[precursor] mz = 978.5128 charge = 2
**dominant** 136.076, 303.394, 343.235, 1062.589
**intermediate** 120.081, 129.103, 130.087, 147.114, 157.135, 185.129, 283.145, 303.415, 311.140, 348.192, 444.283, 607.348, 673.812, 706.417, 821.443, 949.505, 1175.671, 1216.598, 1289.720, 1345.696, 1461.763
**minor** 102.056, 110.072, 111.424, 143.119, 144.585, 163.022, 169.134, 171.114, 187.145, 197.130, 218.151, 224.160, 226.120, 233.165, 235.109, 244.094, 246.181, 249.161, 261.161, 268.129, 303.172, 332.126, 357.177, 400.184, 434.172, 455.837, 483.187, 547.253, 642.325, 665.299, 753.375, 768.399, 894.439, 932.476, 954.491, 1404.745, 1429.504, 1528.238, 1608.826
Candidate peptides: {"ALYFGDNIIQDVYTPVK": "99%"}
Mods: none
Formula: C92H138N20O27
Backbone bonds with an ion: 15 of 16
From protein: 5'-nucleotidase domain-containing protein 1 (Nt5a, Q961B3)
Protein positions: 420-436
Protein's organism: Drosophila melanogaster
Neutral mass: 1955.011 Da
Explained peaks: 147.114 y1, 246.181 y2, 343.235 y3, 444.283 y4, 607.348 y5, 706.417 y6, 821.443 y7, 949.505 y8, 1062.589 y9, 1175.671 y10, 1289.720 y11, 1404.745 y12, 1461.763 y13, 1608.826 y14, 185.129 b2, 348.192 b3, 894.439 b8, 129.103 y1-H2O, 130.087 y1-NH3, 932.476 y8-NH3, 157.135 a2, 169.134 PV-CO internal, 197.130 PV internal, 244.094 QD internal, 283.145 YF-CO internal, 311.140 YF internal, 357.177 IQD internal, 400.184 GDNI internal, 434.172 FGDN internal, 483.187 YFGD internal, 120.081 imm(F), 136.076 imm(Y)

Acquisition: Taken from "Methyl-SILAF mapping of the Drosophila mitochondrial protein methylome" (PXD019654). Taxon: Drosophila melanogaster. The digesting enzyme was trypsin. Ions fragmented via HCD.